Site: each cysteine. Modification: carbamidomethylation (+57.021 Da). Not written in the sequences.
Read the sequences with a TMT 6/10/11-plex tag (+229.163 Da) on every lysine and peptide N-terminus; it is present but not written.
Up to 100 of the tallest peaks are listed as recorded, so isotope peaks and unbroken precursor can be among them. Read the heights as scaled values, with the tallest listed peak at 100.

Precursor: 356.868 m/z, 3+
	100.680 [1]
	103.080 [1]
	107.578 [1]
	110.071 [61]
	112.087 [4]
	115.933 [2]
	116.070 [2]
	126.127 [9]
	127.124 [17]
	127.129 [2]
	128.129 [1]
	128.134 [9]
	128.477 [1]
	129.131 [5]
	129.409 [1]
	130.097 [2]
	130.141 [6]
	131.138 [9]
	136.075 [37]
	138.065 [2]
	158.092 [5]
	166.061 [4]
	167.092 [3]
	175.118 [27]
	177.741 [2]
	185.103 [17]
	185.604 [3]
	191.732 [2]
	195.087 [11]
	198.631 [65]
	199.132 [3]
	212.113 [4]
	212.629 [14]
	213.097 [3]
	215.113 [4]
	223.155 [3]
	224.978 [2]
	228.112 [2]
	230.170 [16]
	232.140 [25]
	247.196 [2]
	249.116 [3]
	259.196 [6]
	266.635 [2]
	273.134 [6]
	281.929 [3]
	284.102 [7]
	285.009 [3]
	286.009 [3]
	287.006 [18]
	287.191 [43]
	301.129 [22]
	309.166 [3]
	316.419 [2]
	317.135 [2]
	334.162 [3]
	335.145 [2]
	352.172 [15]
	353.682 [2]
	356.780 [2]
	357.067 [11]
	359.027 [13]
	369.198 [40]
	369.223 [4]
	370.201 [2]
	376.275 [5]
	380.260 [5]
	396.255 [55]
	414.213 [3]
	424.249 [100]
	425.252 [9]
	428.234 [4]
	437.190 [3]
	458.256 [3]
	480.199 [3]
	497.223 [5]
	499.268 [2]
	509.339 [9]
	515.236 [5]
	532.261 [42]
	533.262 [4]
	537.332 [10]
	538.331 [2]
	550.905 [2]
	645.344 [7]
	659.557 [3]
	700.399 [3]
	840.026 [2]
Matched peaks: 110.071 = imm. H, 112.087 = imm. R-NH3, 126.127 = reporter, 127.124 = reporter, 127.129 = reporter, 128.129 = reporter, 128.134 = reporter, 129.131 = reporter, 130.141 = reporter, 131.138 = reporter, 136.075 = imm. Y, 158.092 = y1-NH3, 167.092 = internal HG-CO, 175.118 = y1, 185.103 = y3++, 185.604 = y3++ 13C, 195.087 = internal HG, 212.629 = b2++, 215.113 = y2-NH3, 230.170 = cleaved tag, 232.140 = y2, 259.196 = a1, 266.635 = y4++, 273.134 = internal YH-CO, 287.191 = b1, 301.129 = internal YH, 352.172 = y3-NH3, 369.198 = y3, 370.201 = y3 13C, 396.255 = a2, 414.213 = internal HIY, 424.249 = b2, 425.252 = b2 13C, 509.339 = a3, 515.236 = y4-NH3, 532.261 = y4, 533.262 = y4 13C, 537.332 = b3, 538.331 = b3 13C, 645.344 = y5, 700.399 = b4
Match: GHIYHGR, probability 99%
Mods: only the fixed ones
Formula: C45[13C]4H74N15[15N]O11
Share of listed intensity explained: 75%
Cleavages seen: 6 of 6
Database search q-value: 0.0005
Protein: N-acylethanolamine-hydrolyzing acid amidase (NAAA, A0ABI7X3X2)
Taxon: Felis catus

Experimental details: The analysed material came from Felis catus. Sample conditions: material: kidney cortex. Protein digestion was performed with trypsin. Run on Orbitrap Fusion Lumos.